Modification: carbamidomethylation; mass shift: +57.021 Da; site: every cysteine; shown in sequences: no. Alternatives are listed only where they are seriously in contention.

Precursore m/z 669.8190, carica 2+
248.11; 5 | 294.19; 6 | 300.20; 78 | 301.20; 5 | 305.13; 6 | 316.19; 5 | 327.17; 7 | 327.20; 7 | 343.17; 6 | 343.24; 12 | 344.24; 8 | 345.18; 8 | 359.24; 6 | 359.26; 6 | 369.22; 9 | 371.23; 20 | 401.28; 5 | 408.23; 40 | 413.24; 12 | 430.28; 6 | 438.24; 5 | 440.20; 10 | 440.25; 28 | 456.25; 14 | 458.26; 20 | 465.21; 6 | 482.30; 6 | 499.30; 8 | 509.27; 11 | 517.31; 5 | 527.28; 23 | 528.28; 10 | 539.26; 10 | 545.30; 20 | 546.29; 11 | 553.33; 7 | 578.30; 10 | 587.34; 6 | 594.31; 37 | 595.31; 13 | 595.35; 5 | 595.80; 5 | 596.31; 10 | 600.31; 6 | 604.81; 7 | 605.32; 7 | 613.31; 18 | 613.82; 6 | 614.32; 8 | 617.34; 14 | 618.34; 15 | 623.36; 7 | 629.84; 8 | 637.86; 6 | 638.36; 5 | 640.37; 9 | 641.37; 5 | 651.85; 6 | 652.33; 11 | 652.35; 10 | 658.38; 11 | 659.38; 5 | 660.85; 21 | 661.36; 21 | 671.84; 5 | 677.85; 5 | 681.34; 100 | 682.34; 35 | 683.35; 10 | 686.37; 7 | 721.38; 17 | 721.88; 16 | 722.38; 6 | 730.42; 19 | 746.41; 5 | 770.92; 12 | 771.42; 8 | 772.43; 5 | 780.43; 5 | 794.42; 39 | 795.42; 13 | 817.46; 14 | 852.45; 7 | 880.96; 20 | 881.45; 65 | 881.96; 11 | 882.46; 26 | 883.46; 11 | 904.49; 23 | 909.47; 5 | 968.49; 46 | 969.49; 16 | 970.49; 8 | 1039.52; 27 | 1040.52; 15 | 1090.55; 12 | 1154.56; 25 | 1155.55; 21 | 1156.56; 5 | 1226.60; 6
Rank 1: IADASSLSWNM(ox)K
Conf.: 99%
Lower-ranked matches: nothing close
Modifications: oxidation on M11; Calculated monoisotopic mass: 1337.6286 Da; Mass error: -3.8 ppm; Cleavages seen: 10 of 11; Protein's organism: Saccharomyces cerevisiae; Measured neutral mass: 1337.623 Da; Order not shown by the fragments: M11-K12
What each peak is: y2 294.19 | b3 300.20 | a4 343.24 | b4 371.23 | y3 408.23 | a5 430.28 | b5-18 440.25 | b5 458.26 | a6 517.31 | b6-18 527.28 | b6-18 isotope 528.28 | b6 545.30 | y4 594.31 | y4 isotope 595.31 | y11^2 613.31 | b7-18 640.37 | b7-18 isotope 641.37 | b7 658.38 | b7 isotope 659.38 | parent-18^2 660.85 | y5 681.34 | y5 isotope 682.34 | y6 794.42 | y6 isotope 795.42 | y7 881.45 | y8 968.49 | y8 isotope 969.49 | y9 1039.52 | y9 isotope 1040.52 | y10 1154.56 | y10 isotope 1155.55

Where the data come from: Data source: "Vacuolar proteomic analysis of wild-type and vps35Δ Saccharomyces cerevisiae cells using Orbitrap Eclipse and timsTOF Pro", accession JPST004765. Origin (species): Saccharomyces cerevisiae. Sample conditions: strain: BY4741; material: isolated vacuoles; genotype: vps35 deletion; time: stationary phase. The protein sample was treated with trypsin for digestion. Low-resolution MS/MS; allow 0.5 m/z on fragment masses.